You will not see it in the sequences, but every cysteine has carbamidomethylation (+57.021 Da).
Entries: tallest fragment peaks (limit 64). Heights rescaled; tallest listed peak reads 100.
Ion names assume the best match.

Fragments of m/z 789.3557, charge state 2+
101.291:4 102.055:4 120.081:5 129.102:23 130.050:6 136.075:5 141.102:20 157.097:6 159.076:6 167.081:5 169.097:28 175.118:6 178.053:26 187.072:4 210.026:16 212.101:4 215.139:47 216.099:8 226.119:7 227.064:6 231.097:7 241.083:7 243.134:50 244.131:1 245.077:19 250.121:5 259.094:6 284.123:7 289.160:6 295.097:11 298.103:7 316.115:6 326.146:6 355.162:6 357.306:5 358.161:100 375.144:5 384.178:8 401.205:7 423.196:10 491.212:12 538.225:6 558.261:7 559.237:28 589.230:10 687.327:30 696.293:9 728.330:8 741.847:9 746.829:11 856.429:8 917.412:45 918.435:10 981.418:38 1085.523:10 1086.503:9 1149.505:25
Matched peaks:
358.16	b3
243.13	b2
215.14	a2
981.42	y9
559.24	int PSTSAD
1149.51	y11
491.21	y9^2
295.10	y2
423.20	y3
696.29	y6
284.12	int DAP
231.10	y2-64
298.10	int EDA-18
355.16	int DAPA
316.12	int EDA
130.05	y1-18
538.23	y4
102.06	immonium E
Match: IEDAPAPSTSADKM[Oxidation]E
Confidence: confident
Mods: oxidation on M14
Calculated mass: 1576.6927 Da
Error: +2.6 ppm
Matched intensity: 48%
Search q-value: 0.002
Protein: Nuclear autoantigenic sperm protein (Nasp, Q99MD9)
Residues: 21-35
Observed mass: 1576.697 Da

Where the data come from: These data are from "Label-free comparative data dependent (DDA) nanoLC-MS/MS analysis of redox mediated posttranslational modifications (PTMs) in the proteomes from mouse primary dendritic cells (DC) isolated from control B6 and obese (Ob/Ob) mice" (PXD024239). Sampled organism(s): Mus musculus. Digestion of the proteins employed trypsin. Spectra were acquired on Q Exactive HF.